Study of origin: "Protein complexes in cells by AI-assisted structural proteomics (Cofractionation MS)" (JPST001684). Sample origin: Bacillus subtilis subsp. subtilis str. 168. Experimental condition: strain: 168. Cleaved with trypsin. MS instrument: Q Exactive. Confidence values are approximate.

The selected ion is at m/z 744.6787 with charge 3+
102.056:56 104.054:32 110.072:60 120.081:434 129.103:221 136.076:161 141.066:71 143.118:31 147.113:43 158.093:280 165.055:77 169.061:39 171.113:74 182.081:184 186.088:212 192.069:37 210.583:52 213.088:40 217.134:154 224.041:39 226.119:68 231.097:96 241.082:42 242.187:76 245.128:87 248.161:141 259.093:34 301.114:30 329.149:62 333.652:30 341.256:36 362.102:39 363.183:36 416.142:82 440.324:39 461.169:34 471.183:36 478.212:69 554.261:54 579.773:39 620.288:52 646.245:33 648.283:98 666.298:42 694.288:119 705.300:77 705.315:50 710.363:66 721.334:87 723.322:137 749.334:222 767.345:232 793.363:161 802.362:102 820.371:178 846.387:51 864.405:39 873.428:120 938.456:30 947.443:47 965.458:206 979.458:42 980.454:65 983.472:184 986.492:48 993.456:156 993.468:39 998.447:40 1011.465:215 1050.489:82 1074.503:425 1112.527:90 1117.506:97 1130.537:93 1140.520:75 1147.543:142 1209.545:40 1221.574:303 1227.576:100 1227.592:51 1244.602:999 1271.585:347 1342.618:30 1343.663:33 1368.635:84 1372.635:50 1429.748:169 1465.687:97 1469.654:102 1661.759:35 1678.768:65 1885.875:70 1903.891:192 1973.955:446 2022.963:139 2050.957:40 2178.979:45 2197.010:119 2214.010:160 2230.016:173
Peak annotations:
a1+: 102.06
immonium H: 110.07
immonium F: 120.08
immonium Y: 136.08
y1+: 182.08
a2+: 231.10
b2-H2O+: 241.08
b2+: 259.09
y2+: 329.15
b6++: 333.65
y4+: 554.26
b10++: 579.77
b6-H2O+: 648.28
b6+: 666.30
y5+: 710.36
b7-H2O+: 749.33
b7+: 767.35
b8-H2O+: 846.39
b8+: 864.41
y6+: 873.43
a9+: 983.47
b9-H2O+: 993.46
b9+: 1011.47
y8+: 1074.50
b10-H2O+: 1140.52
y9+: 1221.57
y10+: 1368.64
y11+: 1465.69
b14-NH3+: 1661.76
b14+: 1678.77
b16-H2O+: 1885.88
b16+: 1903.89
y16+: 1973.96
a17+: 2022.96
b17+: 2050.96
First choice: EEGGRHTPFFSNYRPQFY
ID confidence: 0.99
Also possible: n/a
Calculated mass: 2231.0185 Da; Intensity explained: 41%; Backbone bonds with an ion: 11 of 17; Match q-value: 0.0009; From protein: Elongation factor Tu (tuf, P33166); Location: 317-334; Species: Bacillus subtilis; Neutral mass: 2231.014 Da; Cleavage: one end was not made by the enzyme; Residues whose order the peaks leave open: G3-H6, S11-N12, P15-Q16